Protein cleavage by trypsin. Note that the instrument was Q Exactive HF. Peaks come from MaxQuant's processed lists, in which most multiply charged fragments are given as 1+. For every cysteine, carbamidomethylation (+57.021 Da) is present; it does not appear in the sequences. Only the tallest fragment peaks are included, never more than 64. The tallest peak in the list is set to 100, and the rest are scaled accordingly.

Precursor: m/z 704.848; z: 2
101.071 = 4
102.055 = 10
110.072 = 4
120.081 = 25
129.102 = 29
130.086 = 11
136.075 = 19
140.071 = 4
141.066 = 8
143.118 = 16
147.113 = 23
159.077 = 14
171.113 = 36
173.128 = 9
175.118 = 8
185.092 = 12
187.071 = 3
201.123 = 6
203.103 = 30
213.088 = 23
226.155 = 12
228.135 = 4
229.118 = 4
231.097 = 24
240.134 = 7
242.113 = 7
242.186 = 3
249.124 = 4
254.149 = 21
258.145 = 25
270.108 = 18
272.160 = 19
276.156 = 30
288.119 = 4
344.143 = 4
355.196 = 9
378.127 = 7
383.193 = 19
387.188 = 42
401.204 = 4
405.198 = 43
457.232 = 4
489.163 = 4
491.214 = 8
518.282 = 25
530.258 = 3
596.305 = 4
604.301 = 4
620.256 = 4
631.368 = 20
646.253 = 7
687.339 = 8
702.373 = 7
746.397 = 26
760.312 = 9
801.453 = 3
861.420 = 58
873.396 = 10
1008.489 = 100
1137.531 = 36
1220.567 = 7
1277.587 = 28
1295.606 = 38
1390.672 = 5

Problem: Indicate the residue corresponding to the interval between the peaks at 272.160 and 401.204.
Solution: Gap: 129.044 | Match: glutamate (E) | Residue mass: 129.043

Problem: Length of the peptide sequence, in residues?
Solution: 12 amino acid residues.

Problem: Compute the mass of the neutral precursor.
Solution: It is 1407.681 Da, since (m/z − 1.00728) × 2 gives that value.

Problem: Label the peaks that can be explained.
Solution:
102.055: immonium E
120.081: immonium F
129.102: y1-H2O
130.086: y1-NH3
141.066: int. GT-H2O
143.118: a2
147.113: y1
159.077: int. GT
171.113: b2
201.123: int. DL-CO
203.103: int. TE-CO
213.088: int. TE-H2O
229.118: int. DL
231.097: int. TE
254.149: b3-H2O
258.145: y2-H2O
270.108: int. GTE-H2O
272.160: b3
276.156: y2
288.119: int. GTE
344.143: int. DDL
378.127: int. FDD
383.193: b4-H2O
387.188: y3-H2O
401.204: b4
405.198: y3
457.232: int. DDLI
491.214: int. FDDL
518.282: y4
530.258: b5-H2O
631.368: y5
746.397: y6
760.312: b7-H2O
861.420: y7
873.396: b8-H2O
1008.489: y8
1137.531: y9
1220.567: y10-H2O
1277.587: y11-H2O
1295.606: y11

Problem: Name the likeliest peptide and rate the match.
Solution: LGTEFDDLIEEK (0.99)

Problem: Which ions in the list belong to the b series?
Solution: b2, b3 and b4.